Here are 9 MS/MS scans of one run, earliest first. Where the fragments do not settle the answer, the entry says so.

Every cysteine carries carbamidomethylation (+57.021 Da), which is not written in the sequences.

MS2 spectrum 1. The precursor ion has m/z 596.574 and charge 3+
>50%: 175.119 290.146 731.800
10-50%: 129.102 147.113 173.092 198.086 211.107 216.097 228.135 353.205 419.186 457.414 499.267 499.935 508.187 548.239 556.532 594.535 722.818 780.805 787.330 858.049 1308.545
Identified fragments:
y1: 175.119
y2: 290.146
y3: 419.186
y4: 548.239
y12++: 780.805
b2: 228.135
y12-H3PO4++: 731.800
b2-NH3: 211.107
internal QS-H2O: 198.086
internal QS: 216.097
Candidates, best first:
* VQSQEETRS[Phospho]DEEDR	possible, 50%
* VQS[Phospho]QEETRSDEEDR	unlikely, 25%
* VQSQEET[Phospho]RSDEEDR	unlikely, 15%
Taxon: Mus musculus

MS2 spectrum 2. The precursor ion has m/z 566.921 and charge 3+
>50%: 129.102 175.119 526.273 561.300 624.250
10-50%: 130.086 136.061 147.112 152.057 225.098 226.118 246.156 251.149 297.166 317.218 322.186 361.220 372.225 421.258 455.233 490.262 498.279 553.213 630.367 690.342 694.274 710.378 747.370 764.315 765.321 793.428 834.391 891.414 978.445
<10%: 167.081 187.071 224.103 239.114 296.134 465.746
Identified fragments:
y1: 175.119
y3: 361.220
y4: 490.262
y5: 561.300
y6: 690.342
y7: 747.370
y8: 834.391
y9: 891.414
y10: 978.445
b5: 553.213
b6: 624.250
b3-H3PO4: 297.166
b5-H3PO4: 455.233
b6-H3PO4: 526.273
internal GE: 187.071
Candidates, best first:
* RAS[Phospho]SAAPSGSGEAESVR	likely, 75%
* RASS[Phospho]AAPSGSGEAESVR	unlikely, 25%
Taxon: Mus musculus

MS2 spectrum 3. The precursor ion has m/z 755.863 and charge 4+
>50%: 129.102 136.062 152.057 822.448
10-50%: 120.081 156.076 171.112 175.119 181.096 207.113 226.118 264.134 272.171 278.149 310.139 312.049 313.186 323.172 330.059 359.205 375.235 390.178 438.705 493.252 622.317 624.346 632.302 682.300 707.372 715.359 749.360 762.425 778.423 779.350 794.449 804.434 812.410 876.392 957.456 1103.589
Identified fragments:
y1: 156.076
y6: 682.300
y7: 779.350
y7++: 390.178
y8++: 438.705
y14++: 749.360
b6: 624.346
b8: 822.448
y8-CH4SO: 812.410
b8-H2O: 804.434
b11-H3PO4: 1103.589
a8: 794.449
internal PPD: 310.139
internal PSK: 313.186
internal PPQ: 323.172
internal PPDPSK: 622.317
internal PPQPPD: 632.302
Candidates, best first:
* RPTTPAPTPTT[Phospho]PPQPPDPSKPPPGPM[Oxidation]QH	likely, 65%
* RPTTPAPTPT[Phospho]TPPQPPDPSKPPPGPM[Oxidation]QH	unlikely, 20%
* another sequence or form	unlikely, 15%
Taxon: Mus musculus

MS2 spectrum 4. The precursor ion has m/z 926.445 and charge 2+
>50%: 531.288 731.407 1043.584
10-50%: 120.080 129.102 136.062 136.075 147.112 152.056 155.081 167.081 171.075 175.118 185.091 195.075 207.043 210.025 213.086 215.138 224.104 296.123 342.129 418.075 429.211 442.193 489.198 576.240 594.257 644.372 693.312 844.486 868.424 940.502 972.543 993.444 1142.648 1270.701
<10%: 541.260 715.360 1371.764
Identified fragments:
y1: 175.118
y5: 531.288
y6: 644.372
y7: 731.407
y8: 844.486
y9: 972.543
y10: 1043.584
y11: 1142.648
y12: 1270.701
y13: 1371.764
b2-H3PO4: 171.075
internal PD-CO: 185.091
internal PD: 213.086
internal PDTQ: 442.193
internal PDTQV: 541.260
Candidates, best first:
* ST[Phospho]PDTQVAQLSLPTASR	possible, 60%
* S[Phospho]TPDTQVAQLSLPTASR	unlikely, 35%

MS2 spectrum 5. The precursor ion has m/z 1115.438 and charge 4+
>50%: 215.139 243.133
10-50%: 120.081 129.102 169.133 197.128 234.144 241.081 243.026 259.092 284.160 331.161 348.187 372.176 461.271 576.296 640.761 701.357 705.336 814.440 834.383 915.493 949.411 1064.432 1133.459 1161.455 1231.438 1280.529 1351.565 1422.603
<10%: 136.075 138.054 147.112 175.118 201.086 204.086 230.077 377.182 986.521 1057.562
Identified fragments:
y1: 147.112
y2: 234.144
y3: 348.187
y4: 461.271
y5: 576.296
y6: 705.336
y7: 834.383
y8: 949.411
y9: 1064.432
y10: 1231.438
b2: 243.133
b3: 372.176
y1-H2O: 129.102
y3-NH3: 331.161
y10-H3PO4: 1133.459
y11-H3PO4: 1280.529
y11-H3PO4++: 640.761
y12-H3PO4: 1351.565
y13-H3PO4: 1422.603
a2: 215.139
internal PV-CO: 169.133
internal PV: 197.128
internal AE: 201.086
internal DN: 230.077
internal EE-H2O: 241.081
internal EE: 259.092
internal PVS: 284.160
immonium F: 120.081
immonium Y: 136.075
Candidates, best first:
* IEEPVSMEMDNHLSDKDESCYDNAEAAFS[Phospho]DDEEDLNSK	probable, 90%
PTMs: phosphorylation on S29 | Explained intensity: 80% | Bonds covered: 12 of 37 | Taxon: Mus musculus

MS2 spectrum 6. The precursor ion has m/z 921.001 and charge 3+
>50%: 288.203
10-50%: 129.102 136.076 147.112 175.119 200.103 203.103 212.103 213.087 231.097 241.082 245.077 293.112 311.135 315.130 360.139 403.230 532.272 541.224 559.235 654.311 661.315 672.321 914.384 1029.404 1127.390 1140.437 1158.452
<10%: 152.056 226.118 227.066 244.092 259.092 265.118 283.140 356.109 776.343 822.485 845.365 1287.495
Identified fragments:
y1: 175.119
y2: 288.203
y3: 403.230
y4: 532.272
y5: 661.315
y6: 776.343
b2: 231.097
b3: 360.139
b6: 559.235
b7: 672.321
y7-H3PO4: 845.365
y9-H3PO4: 1127.390
b2-H2O: 213.087
b6-H2O: 541.224
b7-H2O: 654.311
a2: 203.103
internal AQ: 200.103
internal DE-H2O: 227.066
internal EE-H2O: 241.082
internal QD: 244.092
internal DE: 245.077
internal EE: 259.092
internal EY-CO: 265.118
internal EY: 293.112
internal AQD: 315.130
immonium Y: 136.076
Candidates, best first:
* TEEAGALAQDEYEEDS[Phospho]S[Phospho]DEEDIR	probable, 95%
PTMs: phosphorylation on S16 and phosphorylation on S17 | Explained intensity: 75% | Bonds covered: 10 of 22 | Taxon: Mus musculus

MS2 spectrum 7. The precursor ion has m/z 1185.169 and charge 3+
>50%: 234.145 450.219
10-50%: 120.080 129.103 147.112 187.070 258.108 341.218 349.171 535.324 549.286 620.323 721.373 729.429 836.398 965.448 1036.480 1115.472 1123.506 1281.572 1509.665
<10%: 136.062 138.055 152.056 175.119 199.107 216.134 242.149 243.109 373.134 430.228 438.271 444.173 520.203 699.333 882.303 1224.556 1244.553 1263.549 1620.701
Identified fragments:
y1: 147.112
y2: 234.145
y3: 349.171
y4: 450.219
y5: 549.286
y6: 620.323
y7: 721.373
y8: 836.398
y9: 965.448
y10: 1036.480
y11: 1123.506
y12: 1224.556
y13: 1281.572
y15: 1509.665
b4: 430.228
y1-H2O: 129.103
y2-H2O: 216.134
y16-NH3: 1620.701
b7-H3PO4: 699.333
internal GE: 187.070
internal IQ: 242.149
internal QN: 243.109
internal GEA: 258.108
internal GEAD: 373.134
immonium F: 120.080
Candidates, best first:
* LSQTAS[Phospho]EDSDVFGEADAIQNNGTSAEDTAVTDSK	possible, 55%
* LSQTASEDS[Phospho]DVFGEADAIQNNGTSAEDTAVTDSK	unlikely, 35%
Taxon: Mus musculus

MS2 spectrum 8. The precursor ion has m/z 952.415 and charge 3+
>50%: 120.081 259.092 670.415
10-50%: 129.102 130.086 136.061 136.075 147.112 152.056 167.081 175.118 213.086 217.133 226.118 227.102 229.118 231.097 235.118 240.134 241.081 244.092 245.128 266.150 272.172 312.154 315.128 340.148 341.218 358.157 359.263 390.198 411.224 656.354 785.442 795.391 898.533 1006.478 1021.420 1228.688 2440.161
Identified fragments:
y1: 147.112
y3: 359.263
y6: 670.415
y7: 785.442
y8: 898.533
b2: 259.092
b3: 358.157
y1-H2O: 129.102
y1-NH3: 130.086
b2-H2O: 241.081
b3-H2O: 340.148
a2: 231.097
internal PDV: 312.154
internal QDA: 315.128
internal PDVV: 411.224
Candidates, best first:
* EEVLS[Phospho]ES[Phospho]ETEAHQDAAALDPDVVIK	possible, 60%
* EEVLS[Phospho]ESET[Phospho]EAHQDAAALDPDVVIK	unlikely, 20%
* EEVLSES[Phospho]ET[Phospho]EAHQDAAALDPDVVIK	unlikely, 5%
Taxon: Mus musculus

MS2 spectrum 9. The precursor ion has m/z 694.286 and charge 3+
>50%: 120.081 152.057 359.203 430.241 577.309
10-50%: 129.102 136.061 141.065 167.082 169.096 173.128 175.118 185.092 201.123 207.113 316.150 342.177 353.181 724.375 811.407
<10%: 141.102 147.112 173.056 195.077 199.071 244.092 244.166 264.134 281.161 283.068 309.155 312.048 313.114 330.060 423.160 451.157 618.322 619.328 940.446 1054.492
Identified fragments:
y1: 175.118
y3: 359.203
y4: 430.241
y5: 577.309
y6: 724.375
y7: 811.407
y8: 940.446
y9: 1054.492
b2: 283.068
b4: 451.157
y3-NH3: 342.177
y4-NH3++: 207.113
b2-H3PO4: 185.092
b4-H3PO4: 353.181
a4: 423.160
internal PA-CO: 141.102
internal PA: 169.096
internal NE: 244.092
immonium F: 120.081
Candidates, best first:
* TT[Phospho]PAPS[Phospho]PGSANESFFAPSR	possible, 60%
* T[Phospho]TPAPS[Phospho]PGSANESFFAPSR	unlikely, 15%
* TT[Phospho]PAPSPGS[Phospho]ANESFFAPSR	unlikely, 15%
Taxon: Mus musculus

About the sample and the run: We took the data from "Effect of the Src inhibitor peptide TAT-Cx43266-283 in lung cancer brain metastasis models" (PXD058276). The sample was prepared from Mus musculus. Lysis in 8 M urea/HEPES with phosphatase inhibitors, reduction with DTT, alkylation with iodoacetamide, immobilized trypsin digestion, AssayMAP Bravo desalting and TiO2 phosphopeptide enrichment; LC-MS/MS on a Q Exactive. Conditions of this sample: extract: phosphopeptides (titanium dioxide enrichment). For digestion, trypsin was used. Spectrometer: Q Exactive.